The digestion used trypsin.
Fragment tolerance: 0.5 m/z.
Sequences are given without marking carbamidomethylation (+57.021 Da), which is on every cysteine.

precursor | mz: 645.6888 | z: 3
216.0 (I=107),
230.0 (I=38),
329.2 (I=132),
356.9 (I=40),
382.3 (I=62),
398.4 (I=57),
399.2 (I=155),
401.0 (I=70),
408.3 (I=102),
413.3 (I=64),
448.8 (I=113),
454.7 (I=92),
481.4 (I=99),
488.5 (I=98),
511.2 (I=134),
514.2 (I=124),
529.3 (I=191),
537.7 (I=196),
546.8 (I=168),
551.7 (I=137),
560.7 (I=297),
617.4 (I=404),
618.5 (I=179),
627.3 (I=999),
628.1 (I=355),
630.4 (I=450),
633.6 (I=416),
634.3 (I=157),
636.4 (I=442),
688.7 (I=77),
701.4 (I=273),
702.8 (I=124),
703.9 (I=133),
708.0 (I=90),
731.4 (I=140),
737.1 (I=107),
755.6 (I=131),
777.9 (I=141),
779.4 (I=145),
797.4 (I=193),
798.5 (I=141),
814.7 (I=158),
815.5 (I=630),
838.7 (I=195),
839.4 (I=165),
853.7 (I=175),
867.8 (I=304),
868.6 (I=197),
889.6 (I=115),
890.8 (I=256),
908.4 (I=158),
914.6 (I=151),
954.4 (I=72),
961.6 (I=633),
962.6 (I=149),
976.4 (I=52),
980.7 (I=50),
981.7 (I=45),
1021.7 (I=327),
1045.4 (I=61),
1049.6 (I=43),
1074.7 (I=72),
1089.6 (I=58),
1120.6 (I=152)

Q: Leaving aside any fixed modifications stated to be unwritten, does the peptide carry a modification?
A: Affirmative: a heavy SILAC label on K2 and a heavy SILAC label on K17.

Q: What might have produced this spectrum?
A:
- SK(+8)INDINDLVNATFQVK(+8) (99%)

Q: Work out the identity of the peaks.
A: {"382.3": "y3", "529.3": "y4", "630.4": "y5", "701.4": "y6", "815.5": "y7", "408.3": "y7 2+", "914.6": "y8", "514.2": "y9 2+", "908.4": "b8", "454.7": "b8 2+", "1021.7": "b9", "1120.6": "b10", "560.7": "b10 2+", "703.9": "b13 2+", "448.8": "y8-H2O 2+"}

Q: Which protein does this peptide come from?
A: HTH-type transcriptional regulator SarR (sarR, Q7A2M3), residues 2 to 18.

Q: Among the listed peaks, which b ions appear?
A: b8, b9, b10 and b13.

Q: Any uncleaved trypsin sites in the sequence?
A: Missed cleavages: none.

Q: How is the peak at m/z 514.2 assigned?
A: At m/z 514.2 the ion is y9 2+, which denotes the last 9 residues (LVNATFQVK), charge 2+.